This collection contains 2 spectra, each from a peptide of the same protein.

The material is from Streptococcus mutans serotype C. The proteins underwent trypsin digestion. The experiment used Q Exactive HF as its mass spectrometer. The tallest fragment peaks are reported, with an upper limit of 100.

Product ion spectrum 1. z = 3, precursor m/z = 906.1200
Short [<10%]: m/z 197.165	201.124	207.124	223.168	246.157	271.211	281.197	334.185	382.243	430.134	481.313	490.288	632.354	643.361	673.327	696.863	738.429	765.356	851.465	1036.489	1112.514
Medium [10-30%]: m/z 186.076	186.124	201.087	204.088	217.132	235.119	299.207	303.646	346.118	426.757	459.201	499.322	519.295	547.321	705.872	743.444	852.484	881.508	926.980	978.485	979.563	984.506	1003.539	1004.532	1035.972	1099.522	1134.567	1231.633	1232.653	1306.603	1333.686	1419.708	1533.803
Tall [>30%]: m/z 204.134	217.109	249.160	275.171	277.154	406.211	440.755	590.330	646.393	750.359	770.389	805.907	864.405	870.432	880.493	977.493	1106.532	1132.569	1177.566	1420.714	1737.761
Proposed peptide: KGITVFPHVGGSTEEAELNC[Carbamidomethyl]AIMAGK
Confidence: very high
Runners-up: nothing close
Identified fragments: 186.12 b2 | 201.09 int(EA) | 201.12 int(TV) | 204.13 y2 | 207.12 int(PH-CO) | 235.12 int(PH) | 271.21 a3 | 275.17 y3 | 281.20 b3-H2O | 299.21 b3 | 334.19 int(PHV) | 346.12 int(NC[Carbamidomethyl]A) | 382.24 b4-H2O | 406.21 y4 | 440.76 b8++ | 459.20 int(LNC[Carbamidomethyl]A) | 481.31 b5-H2O | 490.29 b9++ | 499.32 b5 | 519.30 y5 | 590.33 y6 | 632.35 b13-H2O++ | 646.39 b6 | 696.86 b14-H2O++ | 705.87 b14++ | 743.44 b7 | 750.36 y7 | 770.39 b15++ | 805.91 b16++ | 864.41 y8 | 870.43 b17++ | 880.49 b8 | 926.98 b18++ | 977.49 y9 | 979.56 b9 | 1035.97 y20++ | 1099.52 b21++ | 1106.53 y10 | 1177.57 y11 | 1306.60 y12 | 1737.76 y17

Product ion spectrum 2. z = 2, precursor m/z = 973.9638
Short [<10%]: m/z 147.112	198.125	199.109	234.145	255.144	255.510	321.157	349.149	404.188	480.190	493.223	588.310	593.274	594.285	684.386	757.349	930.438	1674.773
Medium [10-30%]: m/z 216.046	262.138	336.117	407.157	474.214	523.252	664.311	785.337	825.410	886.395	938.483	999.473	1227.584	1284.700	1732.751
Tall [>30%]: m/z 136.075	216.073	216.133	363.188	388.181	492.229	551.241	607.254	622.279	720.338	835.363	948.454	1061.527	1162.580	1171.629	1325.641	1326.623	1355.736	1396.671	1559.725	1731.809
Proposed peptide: SKGDYAYTILDLDETDK
Confidence: very high
Runners-up: nothing close
Identified fragments: 136.08 immonium Y | 147.11 y1 | 198.13 b2-H2O | 199.11 b2-NH3 | 216.13 b2 | 255.14 b3-H2O | 262.14 y2 | 336.12 int(GDY) | 363.19 y3 | 388.18 b4 | 407.16 int(GDYA) | 474.21 y4-H2O | 492.23 y4 | 523.25 a5 | 551.24 b5 | 594.29 a6 | 607.25 y5 | 622.28 b6 | 720.34 y6 | 757.35 a7 | 785.34 b7 | 835.36 y7 | 886.40 b8 | 930.44 y16++ | 948.45 y8 | 999.47 b9 | 1061.53 y9 | 1162.58 y10 | 1227.58 b11 | 1325.64 y11 | 1396.67 y12 | 1559.73 y13 | 1674.77 y14 | 1731.81 y15
Probably mixed in: AGGYMIALPKEDQNLLSK/2 at m/z 974.51, with 234.15 y2 | 349.15 b4 | 480.19 b5 | 593.27 b6 | 664.31 b7 | 1171.63 y10

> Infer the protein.
D-3-phosphoglycerate dehydrogenase (IGS65_000500, A0AAX1K2S6).

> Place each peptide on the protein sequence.
KGITVFPHVGGSTEEAELNCAIMAGK (264-289), SKGDYAYTILDLDETDK (351-367).

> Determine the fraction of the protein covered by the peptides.
43 of 393 amino acid residues (11%).